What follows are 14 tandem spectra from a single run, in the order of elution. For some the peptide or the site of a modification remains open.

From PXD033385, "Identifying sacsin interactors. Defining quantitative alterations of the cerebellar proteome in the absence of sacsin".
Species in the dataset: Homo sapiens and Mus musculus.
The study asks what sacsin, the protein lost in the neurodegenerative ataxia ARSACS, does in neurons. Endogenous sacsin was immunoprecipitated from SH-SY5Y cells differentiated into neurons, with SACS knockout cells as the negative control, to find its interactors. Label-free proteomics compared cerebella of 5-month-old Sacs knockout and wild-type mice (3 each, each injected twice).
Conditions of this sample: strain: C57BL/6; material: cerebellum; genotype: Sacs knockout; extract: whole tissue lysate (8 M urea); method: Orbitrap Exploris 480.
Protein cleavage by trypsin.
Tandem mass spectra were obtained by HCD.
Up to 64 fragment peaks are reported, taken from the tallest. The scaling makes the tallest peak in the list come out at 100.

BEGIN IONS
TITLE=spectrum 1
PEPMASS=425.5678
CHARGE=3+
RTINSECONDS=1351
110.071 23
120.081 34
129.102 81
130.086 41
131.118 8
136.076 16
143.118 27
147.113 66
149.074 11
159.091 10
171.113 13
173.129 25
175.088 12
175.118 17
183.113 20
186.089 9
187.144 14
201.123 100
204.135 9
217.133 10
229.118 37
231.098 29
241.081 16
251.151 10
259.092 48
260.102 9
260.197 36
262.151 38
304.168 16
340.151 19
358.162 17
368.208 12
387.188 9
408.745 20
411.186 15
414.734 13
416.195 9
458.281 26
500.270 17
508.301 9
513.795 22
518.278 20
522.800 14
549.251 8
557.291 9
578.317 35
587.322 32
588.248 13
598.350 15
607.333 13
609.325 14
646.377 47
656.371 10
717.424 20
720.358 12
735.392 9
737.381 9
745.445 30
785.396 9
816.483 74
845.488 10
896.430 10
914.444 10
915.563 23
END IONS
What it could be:
1) MQAVQEATRLK | strong
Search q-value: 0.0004; Observed mass: 1273.682 Da
Peak labels:
y1	147.11
y2	260.20
y6	717.42
y7	845.49
y9(2+)	508.30
b2	260.10
y1-18	129.10
y1-17	130.09
y7-17(2+)	414.73

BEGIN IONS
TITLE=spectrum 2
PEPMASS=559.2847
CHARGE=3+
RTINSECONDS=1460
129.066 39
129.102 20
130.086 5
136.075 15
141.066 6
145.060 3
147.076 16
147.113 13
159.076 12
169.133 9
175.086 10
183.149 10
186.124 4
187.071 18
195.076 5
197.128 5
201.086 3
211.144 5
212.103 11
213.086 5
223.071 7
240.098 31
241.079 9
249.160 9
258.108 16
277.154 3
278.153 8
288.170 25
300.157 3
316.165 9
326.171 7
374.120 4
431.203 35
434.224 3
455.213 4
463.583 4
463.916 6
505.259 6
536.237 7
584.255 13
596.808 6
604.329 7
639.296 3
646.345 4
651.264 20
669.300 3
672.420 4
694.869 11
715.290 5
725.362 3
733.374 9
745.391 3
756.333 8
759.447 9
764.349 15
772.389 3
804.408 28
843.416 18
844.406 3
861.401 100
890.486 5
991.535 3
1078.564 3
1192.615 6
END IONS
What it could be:
1) GETPVNSTMSIGQARK | strong
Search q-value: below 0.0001; Observed mass: 1674.832 Da
Peak labels:
y1	147.11
y6	672.42
y7	759.45
y8	890.49
y9	991.54
y10	1078.56
y11	1192.62
y11(2+)	596.81
y12(2+)	646.35
y13(2+)	694.87
y13(3+)	463.58
y14(2+)	745.39
b2	187.07
y1-18	129.10
y1-17	130.09
a2	159.08
y13(3+) iso1	463.92
Probably co-isolated: EQPLDEEMK, 2+, precursor 559.75. Ions: b2 258.11, y2 278.15, y4 536.24, y5 651.26, y6 764.35, y7 861.40

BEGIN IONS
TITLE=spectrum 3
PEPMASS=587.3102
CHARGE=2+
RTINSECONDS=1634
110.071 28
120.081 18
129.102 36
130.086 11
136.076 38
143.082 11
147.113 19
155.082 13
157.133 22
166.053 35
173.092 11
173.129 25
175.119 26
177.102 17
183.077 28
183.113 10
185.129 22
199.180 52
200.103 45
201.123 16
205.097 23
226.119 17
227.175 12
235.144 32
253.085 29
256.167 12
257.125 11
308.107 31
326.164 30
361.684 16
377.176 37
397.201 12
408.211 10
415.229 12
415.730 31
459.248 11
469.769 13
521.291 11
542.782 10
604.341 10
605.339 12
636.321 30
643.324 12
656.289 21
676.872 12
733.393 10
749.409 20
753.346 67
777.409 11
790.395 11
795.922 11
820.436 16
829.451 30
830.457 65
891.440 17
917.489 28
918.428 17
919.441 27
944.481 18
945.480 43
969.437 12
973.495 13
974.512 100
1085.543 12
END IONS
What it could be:
1) AQGPAIDLSSSK | very strong
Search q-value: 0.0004; Observed mass: 1172.606 Da
Peak labels:
y1	147.11
y4	408.21
y5	521.29
y6	636.32
y7	749.41
y8	820.44
y9	917.49
y9(2+)	459.25
y10	974.51
b2	200.10
b3	257.13
y1-18	129.10
y1-17	130.09
y11-17	1085.54
y11-18(2+)	542.78
b2-17	183.08
int(GPA)	226.12

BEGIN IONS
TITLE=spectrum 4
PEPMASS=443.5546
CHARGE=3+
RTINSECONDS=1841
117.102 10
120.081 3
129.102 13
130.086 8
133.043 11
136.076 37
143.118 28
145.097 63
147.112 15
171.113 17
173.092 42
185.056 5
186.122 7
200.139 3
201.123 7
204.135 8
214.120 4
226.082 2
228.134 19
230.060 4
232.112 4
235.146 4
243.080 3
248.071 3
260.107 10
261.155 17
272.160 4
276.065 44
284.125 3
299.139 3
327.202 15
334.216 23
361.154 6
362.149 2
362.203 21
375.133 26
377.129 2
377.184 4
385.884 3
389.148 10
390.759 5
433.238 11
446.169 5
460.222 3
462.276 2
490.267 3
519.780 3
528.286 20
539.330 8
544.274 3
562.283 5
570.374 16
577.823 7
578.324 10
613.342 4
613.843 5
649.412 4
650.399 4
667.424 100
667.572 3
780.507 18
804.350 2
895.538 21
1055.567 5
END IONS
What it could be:
1) INVYYNEATGGK | very strong
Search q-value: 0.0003; Observed mass: 1327.642 Da
Peak labels:
y1	147.11
y2	204.14
y3	261.16
y4	362.20
y5	433.24
y6	562.28
b2	228.13
b3	327.20
b4	490.27
y1-18	129.10
y1-17	130.09
y2-18	186.12
y4-17(2+)	173.09
y6-18	544.27
a2	200.14
int(NVY)	377.18
immonium Y	136.08
Probably co-isolated: VAVC[Carbamidomethyl]DIPPRGLK, 3+, precursor 442.25. Ions: b2 171.11, y5 570.37, y6 667.42, y7 780.51, y8 895.54, y9 1055.57

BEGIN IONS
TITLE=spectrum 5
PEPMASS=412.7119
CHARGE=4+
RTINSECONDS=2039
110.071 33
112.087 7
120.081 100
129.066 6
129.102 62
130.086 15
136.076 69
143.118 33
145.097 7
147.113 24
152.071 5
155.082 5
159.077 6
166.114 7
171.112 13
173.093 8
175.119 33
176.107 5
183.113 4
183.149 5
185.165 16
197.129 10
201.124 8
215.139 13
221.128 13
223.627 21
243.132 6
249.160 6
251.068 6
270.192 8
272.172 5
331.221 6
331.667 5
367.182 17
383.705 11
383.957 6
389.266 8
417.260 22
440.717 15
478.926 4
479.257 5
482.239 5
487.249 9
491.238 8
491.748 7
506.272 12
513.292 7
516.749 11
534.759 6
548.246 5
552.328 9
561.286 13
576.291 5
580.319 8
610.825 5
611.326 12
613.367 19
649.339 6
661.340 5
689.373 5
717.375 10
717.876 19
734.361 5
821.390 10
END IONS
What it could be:
1) RLFYSTFATDDRR | very strong
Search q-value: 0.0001; Observed mass: 1646.818 Da
Peak labels:
y1	175.12
y2	331.22
y2(2+)	166.11
y3(2+)	223.63
y5(2+)	331.67
y6(2+)	367.18
y7(2+)	440.72
y8(2+)	491.24
y9(2+)	534.76
b2	270.19
b3	417.26
b4	580.32
y8-18(2+)	482.24
b5-18	649.34
a3	389.27
a4	552.33
int(AT-28)	145.10
int(AT-18)	155.08
int(AT)	173.09
immonium R-17	112.09
immonium F	120.08
immonium Y	136.08

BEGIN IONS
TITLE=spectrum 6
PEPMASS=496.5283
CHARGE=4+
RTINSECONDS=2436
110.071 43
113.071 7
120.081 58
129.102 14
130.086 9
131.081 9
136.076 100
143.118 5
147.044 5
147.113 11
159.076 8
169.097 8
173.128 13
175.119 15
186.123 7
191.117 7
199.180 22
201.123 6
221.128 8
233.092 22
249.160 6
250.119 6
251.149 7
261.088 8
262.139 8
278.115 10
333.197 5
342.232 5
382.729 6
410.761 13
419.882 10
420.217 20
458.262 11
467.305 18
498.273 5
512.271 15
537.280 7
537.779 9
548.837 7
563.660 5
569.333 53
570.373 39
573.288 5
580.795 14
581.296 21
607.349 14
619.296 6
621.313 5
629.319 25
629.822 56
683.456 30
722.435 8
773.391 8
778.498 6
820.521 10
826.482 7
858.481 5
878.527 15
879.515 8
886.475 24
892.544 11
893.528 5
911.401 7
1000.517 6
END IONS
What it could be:
1) YNPRDQLYLHIGLKPR | very strong
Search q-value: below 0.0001; Observed mass: 1982.084 Da
Peak labels:
y1	175.12
y5	570.37
y6	683.46
y6(2+)	342.23
y7	820.52
y7(2+)	410.76
y8(2+)	467.31
y9(2+)	548.84
y14(3+)	569.33
y15(3+)	607.35
b2	278.12
b2-17	261.09
b9-18(2+)	573.29
a2	250.12
int(PRDQLY)	773.39
immonium H	110.07
immonium Y	136.08

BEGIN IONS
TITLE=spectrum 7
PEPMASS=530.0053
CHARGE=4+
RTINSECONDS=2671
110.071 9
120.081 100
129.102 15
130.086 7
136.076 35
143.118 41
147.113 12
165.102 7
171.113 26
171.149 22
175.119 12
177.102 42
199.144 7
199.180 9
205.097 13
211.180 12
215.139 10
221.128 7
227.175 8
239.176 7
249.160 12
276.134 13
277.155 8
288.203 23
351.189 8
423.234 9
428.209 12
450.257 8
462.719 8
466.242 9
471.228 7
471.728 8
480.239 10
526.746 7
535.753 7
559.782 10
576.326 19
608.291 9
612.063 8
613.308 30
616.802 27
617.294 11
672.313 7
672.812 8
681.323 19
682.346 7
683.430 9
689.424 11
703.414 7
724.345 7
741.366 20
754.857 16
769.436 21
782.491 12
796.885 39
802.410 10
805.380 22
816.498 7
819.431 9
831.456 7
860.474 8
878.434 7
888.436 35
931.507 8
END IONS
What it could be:
1) GFGFVTFENSADADRAREK | strong
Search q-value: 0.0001; Observed mass: 2115.992 Da
Peak labels:
y1	147.11
y7(2+)	423.23
y10(2+)	559.78
y11(2+)	616.80
y12(2+)	681.32
y13(2+)	754.86
y14(2+)	805.38
b2	205.10
y1-18	129.10
y1-17	130.09
y11-17(2+)	608.29
y12-18(2+)	672.31
y12-17(2+)	672.81
a2	177.10
immonium F	120.08

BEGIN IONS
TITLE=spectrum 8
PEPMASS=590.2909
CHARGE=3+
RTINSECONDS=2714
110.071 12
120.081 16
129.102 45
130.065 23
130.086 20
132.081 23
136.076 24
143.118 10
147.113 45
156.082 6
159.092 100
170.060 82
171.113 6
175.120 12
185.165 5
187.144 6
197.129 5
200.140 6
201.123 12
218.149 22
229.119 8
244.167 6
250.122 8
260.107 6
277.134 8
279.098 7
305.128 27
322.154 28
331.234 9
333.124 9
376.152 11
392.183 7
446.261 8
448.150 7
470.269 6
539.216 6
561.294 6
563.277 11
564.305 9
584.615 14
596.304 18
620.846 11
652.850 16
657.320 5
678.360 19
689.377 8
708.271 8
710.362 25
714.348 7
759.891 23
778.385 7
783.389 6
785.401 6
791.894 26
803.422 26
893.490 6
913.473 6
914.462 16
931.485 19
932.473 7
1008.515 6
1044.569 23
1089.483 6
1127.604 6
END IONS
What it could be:
1) WYDLM[Oxidation]IQNKDDLAK | very strong
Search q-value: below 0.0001; Observed mass: 1767.851 Da
Peak labels:
y1	147.11
y2	218.15
y3	331.23
y4	446.26
y5	561.29
y6	689.38
y7	803.42
y8	931.49
y9	1044.57
y10(2+)	596.30
y11(2+)	652.85
y12(2+)	710.36
y13(2+)	791.89
y1-18	129.10
y1-17	130.09
y2-18	200.14
y2-17	201.12
y8-18	913.47
y8-17	914.46
y10-64	1127.60
y10-64(2+)	564.31
y11-64(2+)	620.85
y12-64(2+)	678.36
y13-64(2+)	759.89
y13-17(2+)	783.39
a2	322.15
precursor-17(3+)	584.62
int(DL)	229.12
int(YD)	279.10
int(DLM[Oxidation])	376.15
int(YDL)	392.18
int(YDLM[Oxidation])	539.22
immonium Y	136.08
immonium W	159.09

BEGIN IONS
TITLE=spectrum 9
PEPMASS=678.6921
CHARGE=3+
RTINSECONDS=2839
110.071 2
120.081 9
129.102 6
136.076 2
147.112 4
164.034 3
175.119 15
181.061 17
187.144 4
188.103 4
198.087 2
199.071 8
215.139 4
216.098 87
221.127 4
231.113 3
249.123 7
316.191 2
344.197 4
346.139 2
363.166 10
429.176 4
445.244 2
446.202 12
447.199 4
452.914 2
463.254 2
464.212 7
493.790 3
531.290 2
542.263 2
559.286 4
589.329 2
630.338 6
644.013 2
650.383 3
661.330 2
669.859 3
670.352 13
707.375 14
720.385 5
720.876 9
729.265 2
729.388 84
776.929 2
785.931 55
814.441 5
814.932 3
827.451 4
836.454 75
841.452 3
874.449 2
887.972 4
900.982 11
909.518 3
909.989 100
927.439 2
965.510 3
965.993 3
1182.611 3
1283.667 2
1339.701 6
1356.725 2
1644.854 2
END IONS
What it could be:
1) SQFTITPGSEQIRATIER | very strong
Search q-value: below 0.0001; Observed mass: 2033.054 Da
Peak labels:
y1	175.12
y5	589.33
y8(2+)	493.79
y11(2+)	630.34
y12	1356.73
y13(2+)	729.39
y14(2+)	785.93
y15(2+)	836.45
y16(2+)	909.99
b2	216.10
b3	363.17
b4	464.21
y12-17	1339.70
y12-18(2+)	669.86
y12-17(2+)	670.35
y13-18(2+)	720.39
y13-17(2+)	720.88
y14-18(2+)	776.93
y15-18(2+)	827.45
y16-18(2+)	900.98
y17-17(2+)	965.51
b2-18	198.09
b2-17	199.07
b3-17	346.14
b4-18	446.20
b5-18	559.29
a2	188.10
int(TI-28)	187.14
int(TI)	215.14
int(FT-28)	221.13
int(FT-18)	231.11
int(FT)	249.12
int(FTIT)	463.25
immonium F	120.08

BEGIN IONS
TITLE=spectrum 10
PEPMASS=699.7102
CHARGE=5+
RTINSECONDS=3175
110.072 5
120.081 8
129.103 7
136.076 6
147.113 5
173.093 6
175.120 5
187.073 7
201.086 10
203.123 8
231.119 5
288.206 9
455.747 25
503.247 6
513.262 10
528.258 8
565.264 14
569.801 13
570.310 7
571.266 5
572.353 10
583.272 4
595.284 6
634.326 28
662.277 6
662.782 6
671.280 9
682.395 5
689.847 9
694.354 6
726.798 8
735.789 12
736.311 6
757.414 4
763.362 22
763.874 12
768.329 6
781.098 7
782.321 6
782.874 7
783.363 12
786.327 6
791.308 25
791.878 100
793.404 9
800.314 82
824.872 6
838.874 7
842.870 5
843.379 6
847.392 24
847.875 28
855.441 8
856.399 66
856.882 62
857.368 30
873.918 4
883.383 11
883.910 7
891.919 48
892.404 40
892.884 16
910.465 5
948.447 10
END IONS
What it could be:
1) EAGHGPGKDEM[Oxidation]TDEELAEGEEEIDHAERELR | strong
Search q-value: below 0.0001; Observed mass: 3493.515 Da
Peak labels:
y1	175.12
y2	288.21
y7(2+)	455.75
y8(2+)	513.26
y9(2+)	569.80
y10(2+)	634.33
y12(2+)	763.36
y13(2+)	791.88
y13(3+)	528.26
y14(2+)	856.40
y14(3+)	571.27
y15(2+)	891.92
y16(2+)	948.45
b2	201.09
b13(2+)	671.28
b14(2+)	735.79
b15(2+)	800.31
b22(3+)	786.33
y11-18(2+)	689.85
y13-18(2+)	782.87
y13-17(2+)	783.36
y14-18(2+)	847.39
y14-17(2+)	847.88
b13-18(2+)	662.28
b14-18(2+)	726.80
b15-18(2+)	791.31
b17-18(2+)	883.38
a2	173.09
int(EG)	187.07
immonium H	110.07
b13-18(2+) iso1	662.78

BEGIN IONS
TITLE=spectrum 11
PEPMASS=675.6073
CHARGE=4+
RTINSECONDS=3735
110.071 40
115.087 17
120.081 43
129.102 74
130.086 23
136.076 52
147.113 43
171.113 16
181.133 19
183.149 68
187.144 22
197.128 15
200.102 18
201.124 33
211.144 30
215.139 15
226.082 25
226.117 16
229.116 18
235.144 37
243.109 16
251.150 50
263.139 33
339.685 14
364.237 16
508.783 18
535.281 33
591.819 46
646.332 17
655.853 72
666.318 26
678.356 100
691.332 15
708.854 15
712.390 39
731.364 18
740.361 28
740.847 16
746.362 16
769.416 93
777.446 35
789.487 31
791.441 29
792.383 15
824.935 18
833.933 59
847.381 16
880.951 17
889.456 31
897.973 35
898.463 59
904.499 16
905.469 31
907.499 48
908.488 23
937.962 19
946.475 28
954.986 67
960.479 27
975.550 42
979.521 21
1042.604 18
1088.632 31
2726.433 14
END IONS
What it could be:
1) LHIAQDINQENLQLFLGSYNGRR | very strong
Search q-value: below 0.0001; Observed mass: 2698.400 Da
Peak labels:
y3(3+)	130.09
y9(2+)	535.28
y10(2+)	591.82
y11(2+)	655.85
y12(2+)	712.39
y13(2+)	769.42
y14(2+)	833.93
y15(2+)	897.97
y16(2+)	954.99
b2	251.15
b3	364.24
b6	678.36
b6(2+)	339.69
b7	791.44
b8	905.47
b15(2+)	889.46
y7-17	792.38
y14-18(2+)	824.94
y16-17(2+)	946.48
b15-17(2+)	880.95
int(LG)	171.11
int(AQ)	200.10
int(DI-28)	201.12
int(DI)	229.12
int(NQ)	243.11
immonium H	110.07
immonium F	120.08
immonium Y	136.08

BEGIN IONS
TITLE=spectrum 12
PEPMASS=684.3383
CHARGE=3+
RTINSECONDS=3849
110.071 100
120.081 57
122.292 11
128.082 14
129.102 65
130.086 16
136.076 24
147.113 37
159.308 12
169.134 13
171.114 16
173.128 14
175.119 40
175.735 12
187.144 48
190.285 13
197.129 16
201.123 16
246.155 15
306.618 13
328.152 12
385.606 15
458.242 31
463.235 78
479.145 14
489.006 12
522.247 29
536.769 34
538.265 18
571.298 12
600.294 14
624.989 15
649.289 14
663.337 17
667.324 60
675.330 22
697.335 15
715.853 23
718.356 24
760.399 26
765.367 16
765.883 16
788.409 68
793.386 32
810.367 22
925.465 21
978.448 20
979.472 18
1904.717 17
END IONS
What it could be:
1) QDRFAGLHFFNPVPM[Oxidation]MK | weak
2) QDRFAGLHFFNPVPMM[Oxidation]K | weak
Observed mass: 2049.993 Da
Peak labels under the best match:
y1	147.11
y4	522.25
y6	718.36
y8	979.47
b6	675.33
b7	788.41
b8	925.47
b8(2+)	463.24
b9(2+)	536.77
b11(2+)	667.32
b12(2+)	715.85
y1-18	129.10
y1-17	130.09
y4-64	458.24
b5-18	600.29
int(PV-28)	169.13
int(GL)	171.11
int(PV)	197.13
immonium H	110.07
immonium F	120.08

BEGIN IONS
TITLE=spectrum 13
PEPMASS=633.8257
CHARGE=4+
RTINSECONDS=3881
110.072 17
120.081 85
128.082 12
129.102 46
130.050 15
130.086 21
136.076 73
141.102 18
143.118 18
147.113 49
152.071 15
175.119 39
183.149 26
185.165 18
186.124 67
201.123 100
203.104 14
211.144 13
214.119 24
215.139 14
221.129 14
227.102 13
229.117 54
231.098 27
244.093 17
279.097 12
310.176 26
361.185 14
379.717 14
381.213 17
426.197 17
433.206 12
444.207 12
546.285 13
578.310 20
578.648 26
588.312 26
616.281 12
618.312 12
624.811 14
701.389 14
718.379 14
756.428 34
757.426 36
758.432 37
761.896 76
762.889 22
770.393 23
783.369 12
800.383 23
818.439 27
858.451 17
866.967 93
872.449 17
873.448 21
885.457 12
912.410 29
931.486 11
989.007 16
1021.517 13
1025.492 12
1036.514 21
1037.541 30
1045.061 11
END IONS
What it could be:
1) NVTELNEPLSNEERNLLSVAYK | strong
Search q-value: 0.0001; Observed mass: 2531.274 Da
Peak labels:
y1	147.11
y2	310.18
y3	381.21
y12(2+)	718.38
y13(2+)	761.90
y14(2+)	818.44
y15(2+)	866.97
y15(3+)	578.31
y16(2+)	931.49
y18(2+)	1045.06
b2	214.12
b4	444.21
b7	800.38
y1-18	129.10
y1-17	130.09
y15-17(2+)	858.45
b4-18	426.20
a2	186.12
immonium Y	136.08
y15(3+) iso1	578.65

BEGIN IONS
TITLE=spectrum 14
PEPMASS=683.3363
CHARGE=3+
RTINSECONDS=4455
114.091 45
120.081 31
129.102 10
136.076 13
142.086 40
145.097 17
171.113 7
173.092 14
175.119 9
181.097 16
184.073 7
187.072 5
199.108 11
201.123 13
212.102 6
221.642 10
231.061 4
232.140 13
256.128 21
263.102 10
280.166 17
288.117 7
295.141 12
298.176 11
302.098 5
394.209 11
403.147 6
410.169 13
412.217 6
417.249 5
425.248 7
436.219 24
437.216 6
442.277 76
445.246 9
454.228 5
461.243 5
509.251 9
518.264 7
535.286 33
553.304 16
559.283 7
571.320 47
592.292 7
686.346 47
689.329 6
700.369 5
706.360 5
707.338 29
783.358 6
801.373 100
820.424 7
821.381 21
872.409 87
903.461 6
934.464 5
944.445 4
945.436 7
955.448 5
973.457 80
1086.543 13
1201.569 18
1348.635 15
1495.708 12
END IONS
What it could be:
1) [Acetyl]-VNPTVFFDITADDEPLGR | very strong
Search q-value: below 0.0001; Observed mass: 2046.987 Da
Peak labels:
y1	175.12
y2	232.14
y4	442.28
y4(2+)	221.64
y5	571.32
y6	686.35
y7	801.37
y8	872.41
y9	973.46
y10	1086.54
y11	1201.57
y12	1348.64
y13	1495.71
b1	142.09
b2	256.13
b4	454.23
b6	700.37
y4-17	425.25
y7-18	783.36
y9-18	955.45
b4-18	436.22
b5-18	535.29
b8-18	944.45
b8-17	945.44
a1	114.09
int(TA-28)	145.10
int(LG)	171.11
int(TA)	173.09
int(PT-18)	181.10
int(AD)	187.07
int(PT)	199.11
int(TV)	201.12
int(NP)	212.10
int(DD)	231.06
int(FD)	263.10
int(PTV-18)	280.17
int(TAD)	288.12
int(PTV)	298.18
int(ADD)	302.10
int(TADD)	403.15
int(FFD)	410.17
int(NPTV)	412.22
int(PTVF)	445.25
int(PTVFFD)	707.34
immonium F	120.08